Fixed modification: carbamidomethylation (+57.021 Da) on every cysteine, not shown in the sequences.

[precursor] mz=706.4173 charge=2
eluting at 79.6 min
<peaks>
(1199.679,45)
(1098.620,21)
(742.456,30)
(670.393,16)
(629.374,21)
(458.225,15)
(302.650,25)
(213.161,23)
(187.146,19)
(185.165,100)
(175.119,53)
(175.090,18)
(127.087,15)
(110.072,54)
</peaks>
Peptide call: VITGAEVIALQAAR
How sure: 90%
Other possibilities: none close
PTMs: none | Chemical formula: C62H110N18O19 | Monoisotopic mass: 1410.8195 Da | Mass error: +0.4 ppm | Cleavages seen: 5 of 13 | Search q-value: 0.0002 | Precursor neutral mass: 1410.820 Da | Residues whose order the peaks leave open: V1-I2, G4-V7, A9-A13
Peaks accounted for: 185.17 a(2), 175.12 y(1), 1199.68 y(12), 742.46 y(7), 213.16 b(2), 1098.62 y(11), 629.37 y(6)

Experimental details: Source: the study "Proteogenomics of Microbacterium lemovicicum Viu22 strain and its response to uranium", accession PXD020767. organism=Microbacterium sp. LEw-1055. Recorded for this sample: strain: Viu22. The digesting enzyme was trypsin. Mass spectrometer used: Q Exactive HF.